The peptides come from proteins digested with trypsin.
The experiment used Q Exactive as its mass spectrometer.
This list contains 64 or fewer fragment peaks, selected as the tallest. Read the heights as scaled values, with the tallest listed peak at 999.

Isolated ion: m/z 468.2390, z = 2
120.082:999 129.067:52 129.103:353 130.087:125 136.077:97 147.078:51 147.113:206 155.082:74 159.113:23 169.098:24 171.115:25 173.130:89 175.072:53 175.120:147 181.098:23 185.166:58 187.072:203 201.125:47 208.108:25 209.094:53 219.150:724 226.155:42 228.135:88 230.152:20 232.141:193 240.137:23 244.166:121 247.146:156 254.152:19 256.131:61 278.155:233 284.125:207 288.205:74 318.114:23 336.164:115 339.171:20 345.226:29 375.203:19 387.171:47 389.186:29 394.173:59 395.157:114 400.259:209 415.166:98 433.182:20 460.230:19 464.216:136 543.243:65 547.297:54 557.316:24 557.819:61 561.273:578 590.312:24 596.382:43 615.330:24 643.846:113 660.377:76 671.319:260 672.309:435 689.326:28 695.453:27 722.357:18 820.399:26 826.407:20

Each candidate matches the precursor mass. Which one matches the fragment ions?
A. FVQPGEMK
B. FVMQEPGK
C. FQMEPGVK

A fits best.

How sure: 0.99
Matched peaks: 120.082 [immonium F], 129.103 [y1-H2O], 130.087 [y1-NH3], 147.113 [y1], 155.082 [int(PG)], 187.072 [int(GE)], 219.150 [a2], 228.135 [int(VQ)], 247.146 [b2], 278.155 [y2], 284.125 [int(PGE)], 318.114 [int(GEM)], 336.164 [y6-H2O^2], 375.203 [b3], 389.186 [y3-H2O], 415.166 [int(PGEM)], 464.216 [y4], 561.273 [y5], 671.319 [y6-H2O], 672.309 [y6-NH3], 689.326 [y6]